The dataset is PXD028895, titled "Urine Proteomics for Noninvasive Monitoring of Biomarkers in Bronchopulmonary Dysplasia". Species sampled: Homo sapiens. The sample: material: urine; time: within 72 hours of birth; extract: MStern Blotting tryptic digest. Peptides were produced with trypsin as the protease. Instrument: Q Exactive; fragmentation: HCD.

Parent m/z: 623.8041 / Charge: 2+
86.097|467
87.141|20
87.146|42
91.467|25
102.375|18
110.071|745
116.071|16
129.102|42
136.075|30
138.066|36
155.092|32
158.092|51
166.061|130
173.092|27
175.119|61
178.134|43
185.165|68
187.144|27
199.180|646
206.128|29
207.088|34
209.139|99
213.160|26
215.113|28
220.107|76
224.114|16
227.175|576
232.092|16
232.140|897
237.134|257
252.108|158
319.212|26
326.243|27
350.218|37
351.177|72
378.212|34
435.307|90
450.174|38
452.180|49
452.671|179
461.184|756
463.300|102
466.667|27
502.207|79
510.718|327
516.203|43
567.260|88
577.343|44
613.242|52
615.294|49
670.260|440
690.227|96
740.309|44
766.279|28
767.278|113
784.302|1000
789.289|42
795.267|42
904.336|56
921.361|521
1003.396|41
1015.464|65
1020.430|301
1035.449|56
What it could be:
#1 LIVHNGYCDGR (prob. 99%)
Formula: C53H83N17O16S
Explained intensity: 89%
Bond coverage: 9 of 10
Protein match: Retinol-binding protein 4 (RBP4, P02753)
Protein positions: 185-195
Organism: Homo sapiens
Precursor neutral mass: 1245.594 Da
Residues whose order the peaks leave open: C8-D9
Marked peaks:
86.097|467 <immonium L/I>
87.141|20 <?>
87.146|42 <?>
91.467|25 <?>
102.375|18 <?>
110.071|745 <immonium H>
116.071|16 <?>
129.102|42 <?>
136.075|30 <immonium Y>
138.066|36 <?>
155.092|32 <?>
158.092|51 <y1-17>
166.061|130 <?>
173.092|27 <?>
175.119|61 <y1>
178.134|43 <?>
185.165|68 <internal-IV-28>
187.144|27 <?>
199.180|646 <a2>
206.128|29 <?>
207.088|34 <?>
209.139|99 <internal-VH-28>
213.160|26 <internal-IV>
215.113|28 <y2-17>
220.107|76 <?>
224.114|16 <internal-HN-28>
227.175|576 <b2>
232.092|16 <?>
232.140|897 <y2>
237.134|257 <internal-VH>
252.108|158 <internal-HN>
319.212|26 <?>
326.243|27 <b3>
350.218|37 <internal-IVH>
351.177|72 <internal-VHN>
378.212|34 <?>
435.307|90 <a4>
450.174|38 <y4>
452.180|49 <y8-18^2>
452.671|179 <y8-17^2>
461.184|756 <y8^2>
463.300|102 <b4>
466.667|27 <?>
502.207|79 <y9-17^2>
510.718|327 <y9^2>
516.203|43 <?>
567.260|88 <y10^2>
577.343|44 <b5>
613.242|52 <y5>
615.294|49 <parent-17^2>
670.260|440 <y6>
690.227|96 <?>
740.309|44 <?>
766.279|28 <?>
767.278|113 <y7-17>
784.302|1000 <y7>
789.289|42 <?>
795.267|42 <?>
904.336|56 <y8-17>
921.361|521 <y8>
1003.396|41 <y9-17>
1015.464|65 <b9>
1020.430|301 <y9>
1035.449|56 <?>